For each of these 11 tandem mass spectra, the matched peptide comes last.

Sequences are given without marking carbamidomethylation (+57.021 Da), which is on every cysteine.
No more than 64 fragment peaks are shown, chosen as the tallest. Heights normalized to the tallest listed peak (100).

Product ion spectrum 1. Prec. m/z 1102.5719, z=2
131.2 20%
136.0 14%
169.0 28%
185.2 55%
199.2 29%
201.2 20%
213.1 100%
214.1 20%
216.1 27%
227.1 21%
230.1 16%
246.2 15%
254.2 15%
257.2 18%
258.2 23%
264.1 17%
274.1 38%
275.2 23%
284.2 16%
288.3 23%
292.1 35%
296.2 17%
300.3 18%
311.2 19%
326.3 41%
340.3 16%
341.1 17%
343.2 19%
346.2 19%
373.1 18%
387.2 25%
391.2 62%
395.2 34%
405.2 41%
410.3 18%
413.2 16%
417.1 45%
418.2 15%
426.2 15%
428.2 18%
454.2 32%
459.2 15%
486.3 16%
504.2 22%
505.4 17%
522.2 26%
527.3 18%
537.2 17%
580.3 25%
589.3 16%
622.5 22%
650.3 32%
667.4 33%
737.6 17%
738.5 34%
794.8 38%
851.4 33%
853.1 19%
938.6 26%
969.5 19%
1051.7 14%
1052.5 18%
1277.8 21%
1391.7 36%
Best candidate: VLICMPVGGPELSLASYAAQK [confident, 99%]
Fragment ions: imm. Y 136.0, a2 185.2, b2 213.1, y2-18 257.2, y2-17 258.2, b3 326.3, y3 346.2, y4 417.1, y4 13C 418.2, b4 486.3, y5 580.3, a5 589.3, y6-17 650.3, y6 667.4, y7 738.5, y16^2 794.8, y8 851.4, y9 938.6, y10 1051.7, y12 1277.8, y14 1391.7

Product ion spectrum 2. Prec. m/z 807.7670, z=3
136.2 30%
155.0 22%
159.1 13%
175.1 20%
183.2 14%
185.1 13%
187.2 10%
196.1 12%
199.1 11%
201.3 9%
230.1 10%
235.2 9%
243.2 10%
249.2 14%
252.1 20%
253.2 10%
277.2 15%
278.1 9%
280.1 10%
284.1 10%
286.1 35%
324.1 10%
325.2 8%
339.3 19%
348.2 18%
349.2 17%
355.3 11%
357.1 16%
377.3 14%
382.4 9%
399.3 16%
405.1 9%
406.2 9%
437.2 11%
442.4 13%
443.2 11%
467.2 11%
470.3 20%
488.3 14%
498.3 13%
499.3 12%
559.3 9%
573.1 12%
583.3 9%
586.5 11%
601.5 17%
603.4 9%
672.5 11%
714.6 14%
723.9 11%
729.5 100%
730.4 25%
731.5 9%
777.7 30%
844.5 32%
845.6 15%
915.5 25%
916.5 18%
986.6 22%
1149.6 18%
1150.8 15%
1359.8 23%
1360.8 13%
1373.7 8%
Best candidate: DGLLAMLPGPPPIYAADGSSPLLR [confident, 99%]
Fragment ions: imm. Y 136.2, b2-18 155.0, y1 175.1, y3^2 201.3, b3 286.1, b4 399.3, b5 470.3, y4 498.3, b6-18 583.3, y6 672.5, b7 714.6, y7 729.5, y7 13C 730.4, y15^2 777.7, y8 844.5, y8 13C 845.6, y9 915.5, y9 13C 916.5, y10 986.6, y11 1149.6, y11 13C 1150.8, y13 1359.8, y13 13C 1360.8

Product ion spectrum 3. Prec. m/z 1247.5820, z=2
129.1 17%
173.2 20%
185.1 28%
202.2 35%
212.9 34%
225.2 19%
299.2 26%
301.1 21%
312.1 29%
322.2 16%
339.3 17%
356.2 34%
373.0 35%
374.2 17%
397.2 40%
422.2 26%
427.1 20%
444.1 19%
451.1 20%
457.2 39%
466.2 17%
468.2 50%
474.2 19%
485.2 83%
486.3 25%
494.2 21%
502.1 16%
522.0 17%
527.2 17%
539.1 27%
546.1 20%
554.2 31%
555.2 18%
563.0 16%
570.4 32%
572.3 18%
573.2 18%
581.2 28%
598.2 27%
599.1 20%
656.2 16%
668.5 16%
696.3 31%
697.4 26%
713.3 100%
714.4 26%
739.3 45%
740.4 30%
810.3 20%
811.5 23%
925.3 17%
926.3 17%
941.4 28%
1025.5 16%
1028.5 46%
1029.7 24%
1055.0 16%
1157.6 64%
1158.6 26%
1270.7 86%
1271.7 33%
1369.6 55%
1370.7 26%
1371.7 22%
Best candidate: SLPSNGELDPDVLESMASLGCFR [probable, 90%]
Fragment ions: a2 173.2, y2 322.2, y4 or b6-17 539.1, y6 739.3, y7 810.3, y8 941.4, y9 1028.5, y9 13C 1029.7, y10 1157.6, y10 13C 1158.6, y11 1270.7, y11 13C 1271.7, y12 1369.6, y12 13C 1370.7

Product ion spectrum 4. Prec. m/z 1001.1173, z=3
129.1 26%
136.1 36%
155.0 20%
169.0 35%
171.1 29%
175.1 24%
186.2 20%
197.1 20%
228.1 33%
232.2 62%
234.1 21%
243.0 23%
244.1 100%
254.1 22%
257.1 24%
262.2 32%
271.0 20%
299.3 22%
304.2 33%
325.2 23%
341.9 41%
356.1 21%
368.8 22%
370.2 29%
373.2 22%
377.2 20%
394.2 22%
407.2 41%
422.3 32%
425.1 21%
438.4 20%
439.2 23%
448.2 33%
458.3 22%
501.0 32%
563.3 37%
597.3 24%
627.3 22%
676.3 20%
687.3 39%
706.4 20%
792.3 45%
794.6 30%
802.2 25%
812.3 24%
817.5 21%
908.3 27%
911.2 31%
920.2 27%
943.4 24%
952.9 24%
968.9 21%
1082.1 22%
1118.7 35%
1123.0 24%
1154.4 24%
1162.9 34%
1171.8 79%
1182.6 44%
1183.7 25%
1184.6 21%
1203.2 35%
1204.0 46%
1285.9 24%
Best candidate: LGAGALNPGSYASLEDTSDKM[+15.9949]DGTASEDGR [probable, 90%]
Fragment ions: imm. Y 136.1, b2 171.1, y1 175.1, y2 232.2, b4 or b7^2 299.3, b5 370.2, y4-18 458.3, y5 563.3, b7 597.3, y8 792.3, y22^2 1154.4, y11 1182.6, y11 13C 1183.7, y23^2 1203.2

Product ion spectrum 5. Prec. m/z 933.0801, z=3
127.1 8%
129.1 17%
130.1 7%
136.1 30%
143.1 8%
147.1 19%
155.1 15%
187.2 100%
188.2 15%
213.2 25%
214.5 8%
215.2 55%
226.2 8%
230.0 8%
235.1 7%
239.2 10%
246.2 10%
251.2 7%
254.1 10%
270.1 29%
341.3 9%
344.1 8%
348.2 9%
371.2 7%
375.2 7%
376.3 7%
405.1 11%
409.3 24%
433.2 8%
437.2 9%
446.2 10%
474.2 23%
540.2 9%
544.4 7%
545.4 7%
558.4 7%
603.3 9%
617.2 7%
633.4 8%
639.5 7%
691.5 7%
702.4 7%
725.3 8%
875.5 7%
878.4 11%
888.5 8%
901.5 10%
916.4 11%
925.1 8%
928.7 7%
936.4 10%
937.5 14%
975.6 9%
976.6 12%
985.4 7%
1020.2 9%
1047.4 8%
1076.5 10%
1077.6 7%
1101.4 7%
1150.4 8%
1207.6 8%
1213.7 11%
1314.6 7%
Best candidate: TLLGPDYSDENDYTHTSYNAMYVK [confident, 99%]
Fragment ions: y1-18 129.1, imm. Y 136.1, y1 147.1, a2 187.2, b2 215.2, y2 246.2, y3 409.3, y4 540.2, b11^2 603.3, y6 725.3, y7 888.5, y8 or y16^2 975.6, y9 1076.5, y9 13C 1077.6, y10 1213.7, y11 1314.6

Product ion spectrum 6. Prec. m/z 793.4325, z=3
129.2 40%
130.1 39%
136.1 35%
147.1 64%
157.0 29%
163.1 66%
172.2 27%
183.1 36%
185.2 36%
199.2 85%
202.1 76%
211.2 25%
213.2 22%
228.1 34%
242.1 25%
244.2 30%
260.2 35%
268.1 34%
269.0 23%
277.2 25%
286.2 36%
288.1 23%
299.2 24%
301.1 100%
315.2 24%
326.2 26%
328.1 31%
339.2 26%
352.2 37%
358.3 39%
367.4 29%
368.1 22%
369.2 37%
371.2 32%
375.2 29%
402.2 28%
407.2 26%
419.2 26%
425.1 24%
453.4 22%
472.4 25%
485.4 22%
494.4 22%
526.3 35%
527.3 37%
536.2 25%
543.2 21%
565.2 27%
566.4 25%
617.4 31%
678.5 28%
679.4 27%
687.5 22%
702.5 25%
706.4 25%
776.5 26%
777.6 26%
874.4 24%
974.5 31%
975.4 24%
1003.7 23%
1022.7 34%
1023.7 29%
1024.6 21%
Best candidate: SNVLLQGASQASSLGTSVLASFLK [probable, 90%]
Fragment ions: y1-18 129.2, y1 147.1, b2 202.1, y2 260.2, b3 301.1, y3 407.2, b5 527.3, y5 565.2, y6 678.5, y10 1022.7

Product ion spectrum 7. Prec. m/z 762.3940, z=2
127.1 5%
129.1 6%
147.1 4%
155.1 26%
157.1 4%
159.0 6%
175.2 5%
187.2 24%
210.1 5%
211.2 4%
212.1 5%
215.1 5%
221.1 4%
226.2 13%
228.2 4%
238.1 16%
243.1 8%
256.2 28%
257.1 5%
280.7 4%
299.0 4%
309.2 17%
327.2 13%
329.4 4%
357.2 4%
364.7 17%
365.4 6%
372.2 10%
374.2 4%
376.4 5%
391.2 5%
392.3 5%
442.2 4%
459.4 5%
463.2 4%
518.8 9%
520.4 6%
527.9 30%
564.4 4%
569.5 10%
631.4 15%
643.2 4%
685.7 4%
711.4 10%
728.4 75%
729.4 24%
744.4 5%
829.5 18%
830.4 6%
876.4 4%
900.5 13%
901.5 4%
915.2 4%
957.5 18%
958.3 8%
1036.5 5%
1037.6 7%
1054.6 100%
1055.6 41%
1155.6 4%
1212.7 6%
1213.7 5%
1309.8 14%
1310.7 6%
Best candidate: TLPGTPGATPPASGGSR [confident, 99%]
Fragment ions: y1-18 157.1, y1 175.2, a2 187.2, b2 215.1, y8^2 364.7, y4 376.4, y5 463.2, y12-18^2 518.8, y12^2 527.9, y13-18^2 569.5, y7 631.4, y8-17 711.4, y8 728.4, y8 13C 729.4, y9 829.5, y9 13C 830.4, y10 900.5, y10 13C 901.5, y11 957.5, y11 13C 958.3, y12-18 1036.5, y12-17 1037.6, y12 1054.6, y12 13C 1055.6, y13 1155.6, y14 1212.7, y14 13C 1213.7, y15 1309.8, y15 13C 1310.7

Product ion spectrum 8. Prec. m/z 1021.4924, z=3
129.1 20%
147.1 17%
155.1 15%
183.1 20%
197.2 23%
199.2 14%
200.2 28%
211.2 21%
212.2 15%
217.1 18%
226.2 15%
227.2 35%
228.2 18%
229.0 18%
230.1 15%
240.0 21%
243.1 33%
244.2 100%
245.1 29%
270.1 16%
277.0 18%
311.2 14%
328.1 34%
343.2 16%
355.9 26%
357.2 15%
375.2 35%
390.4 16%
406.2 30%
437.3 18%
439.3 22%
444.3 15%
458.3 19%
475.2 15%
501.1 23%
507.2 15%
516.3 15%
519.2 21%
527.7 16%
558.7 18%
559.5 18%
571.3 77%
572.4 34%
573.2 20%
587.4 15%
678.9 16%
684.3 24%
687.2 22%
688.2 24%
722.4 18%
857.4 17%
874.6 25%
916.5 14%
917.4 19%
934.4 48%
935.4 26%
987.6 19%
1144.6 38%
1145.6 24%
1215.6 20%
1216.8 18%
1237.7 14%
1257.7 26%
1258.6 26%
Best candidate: NGATGPHSPDPLLDEQAFGDLMDLPVMPK [probable, 90%]
Fragment ions: y1-18 129.1, y1 147.1, b3 243.1, y2 244.2, y3 375.2, b11^2 516.3, y5 571.3, y5 13C 572.4, y6 684.3, b14^2 687.2, b8 722.4, b10 934.4, b10 13C 935.4, b12 1144.6, b12 13C 1145.6, y11 1215.6, y11 13C 1216.8, b24-18^2 1237.7, b13 1257.7, b13 13C 1258.6

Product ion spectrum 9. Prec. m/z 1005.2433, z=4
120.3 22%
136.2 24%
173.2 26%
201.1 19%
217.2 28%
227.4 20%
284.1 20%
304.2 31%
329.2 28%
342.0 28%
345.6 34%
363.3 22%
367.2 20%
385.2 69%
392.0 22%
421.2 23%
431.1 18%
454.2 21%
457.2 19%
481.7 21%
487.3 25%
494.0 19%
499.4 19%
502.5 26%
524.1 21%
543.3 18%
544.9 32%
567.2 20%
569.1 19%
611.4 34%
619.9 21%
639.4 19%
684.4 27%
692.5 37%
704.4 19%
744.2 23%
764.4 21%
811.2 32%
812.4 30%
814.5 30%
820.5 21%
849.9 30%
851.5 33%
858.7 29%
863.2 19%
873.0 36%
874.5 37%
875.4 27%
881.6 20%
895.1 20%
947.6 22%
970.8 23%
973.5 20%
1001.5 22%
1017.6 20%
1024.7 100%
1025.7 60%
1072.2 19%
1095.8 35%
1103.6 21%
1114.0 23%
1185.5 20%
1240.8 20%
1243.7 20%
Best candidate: TDSLTGEDSLLDCSLLSNPTADLLDEFAPIALSASTHK [probable, 90%]
Fragment ions: imm. F 120.3, b2 217.2, y2 284.1, b3 304.2, y3 385.2, y5 543.3, b7 704.4, y8 814.5, y10 1024.7, y10 13C 1025.7, y11 1095.8

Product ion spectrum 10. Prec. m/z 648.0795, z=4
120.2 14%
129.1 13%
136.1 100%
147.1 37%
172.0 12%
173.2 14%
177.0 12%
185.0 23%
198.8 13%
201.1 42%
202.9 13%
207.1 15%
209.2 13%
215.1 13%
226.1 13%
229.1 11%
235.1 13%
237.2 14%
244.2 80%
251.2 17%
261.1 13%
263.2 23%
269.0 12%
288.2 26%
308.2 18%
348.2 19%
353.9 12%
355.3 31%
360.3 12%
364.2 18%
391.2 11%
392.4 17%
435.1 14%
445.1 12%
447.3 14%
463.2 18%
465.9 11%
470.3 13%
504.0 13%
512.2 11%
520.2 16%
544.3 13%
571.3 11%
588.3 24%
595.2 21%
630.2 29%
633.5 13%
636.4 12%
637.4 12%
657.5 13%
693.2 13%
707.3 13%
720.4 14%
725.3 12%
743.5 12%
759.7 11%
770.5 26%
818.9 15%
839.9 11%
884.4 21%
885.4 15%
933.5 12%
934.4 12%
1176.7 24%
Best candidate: VTYVDFLAYDILDQYHIFEPK [confident, 99%]
Fragment ions: imm. F 120.2, y1-18 129.1, imm. Y 136.1, y1 147.1, a2 173.2, b2 201.1, y2-18 226.1, y2 244.2, y3-18 355.3, b3 364.2, b4 463.2, y4 520.2, y5 633.5, b6-18 or b12^2 707.3, b6 725.3, y12^2 759.7, y6 770.5, y7 933.5, y9 1176.7

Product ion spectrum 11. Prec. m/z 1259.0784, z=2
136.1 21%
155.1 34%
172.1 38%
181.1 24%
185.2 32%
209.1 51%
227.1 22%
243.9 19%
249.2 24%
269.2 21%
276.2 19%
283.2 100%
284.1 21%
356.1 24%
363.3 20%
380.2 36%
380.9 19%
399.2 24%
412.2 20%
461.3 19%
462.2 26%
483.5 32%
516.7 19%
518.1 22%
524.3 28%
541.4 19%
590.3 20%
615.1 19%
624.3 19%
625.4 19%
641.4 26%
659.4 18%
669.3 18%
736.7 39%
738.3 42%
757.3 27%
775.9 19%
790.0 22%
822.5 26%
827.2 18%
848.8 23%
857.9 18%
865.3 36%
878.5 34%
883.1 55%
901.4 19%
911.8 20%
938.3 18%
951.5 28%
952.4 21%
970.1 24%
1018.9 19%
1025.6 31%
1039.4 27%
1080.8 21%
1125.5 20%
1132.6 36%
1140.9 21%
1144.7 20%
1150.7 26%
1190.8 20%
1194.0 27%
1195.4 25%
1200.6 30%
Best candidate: EPPGQPEESPEAETSTLDVFTEK [probable, 90%]
Fragment ions: b2-18 209.1, b2 227.1, y2 276.2, b4 380.9, y4 524.3, y6 738.3, b9 951.5, y9 1039.4

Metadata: The sample analysed here came from Rattus norvegicus. Protein digestion was performed with trypsin. The instrument was Orbitrap Fusion. Fragment masses are of low resolution, good to about 0.5 m/z.